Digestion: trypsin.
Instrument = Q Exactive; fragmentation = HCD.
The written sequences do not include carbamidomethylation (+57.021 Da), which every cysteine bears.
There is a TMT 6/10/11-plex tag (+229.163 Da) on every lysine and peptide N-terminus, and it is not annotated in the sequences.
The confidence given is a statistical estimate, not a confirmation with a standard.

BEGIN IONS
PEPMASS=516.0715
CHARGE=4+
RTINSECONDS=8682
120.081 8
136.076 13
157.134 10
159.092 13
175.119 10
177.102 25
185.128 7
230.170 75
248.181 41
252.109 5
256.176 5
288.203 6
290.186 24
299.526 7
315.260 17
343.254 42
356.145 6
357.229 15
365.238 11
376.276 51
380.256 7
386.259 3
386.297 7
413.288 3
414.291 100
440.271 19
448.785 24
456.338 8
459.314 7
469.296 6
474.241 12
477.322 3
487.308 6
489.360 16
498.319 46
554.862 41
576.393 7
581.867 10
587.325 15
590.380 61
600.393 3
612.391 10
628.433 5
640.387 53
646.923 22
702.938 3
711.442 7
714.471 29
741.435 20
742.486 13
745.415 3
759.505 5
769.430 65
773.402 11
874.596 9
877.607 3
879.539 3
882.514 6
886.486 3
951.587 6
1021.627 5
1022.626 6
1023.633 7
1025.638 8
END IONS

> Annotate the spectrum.
376.276  y1 +K
759.505  y4 +NLR
380.256  y4++
448.785  y5++ +H
299.526  y5+++
498.319  y6++ +V
554.862  y7++ +L
590.380  y8++ +A
646.923  y9++ +L
711.442  y10++ +E
343.254  b1 +I
414.291  b2 +A
640.387  b4 +PE
769.430  b5 +E
882.514  b6 +L
628.433  y3-NH3
879.539  y5-NH3
440.271  y5-NH3++
581.867  y8-NH3++
315.260  a1
386.297  a2
612.391  a4
741.435  a5
157.134  int(LA-CO)
185.128  int(LA)
252.109  int(HN)
356.145  int(PEE)
230.170  whole tag

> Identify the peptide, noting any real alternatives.
IAPEELALVHNLRK
Reliability: high, 99%

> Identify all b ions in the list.
b1, b2, b4, b5 and b6.

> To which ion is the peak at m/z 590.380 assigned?
Ion y8++ is the peak at m/z 590.380: the last 8 residues (ALVHNLRK), charge 2+.

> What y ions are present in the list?
y1, y4, y5, y6, y7, y8, y9 and y10.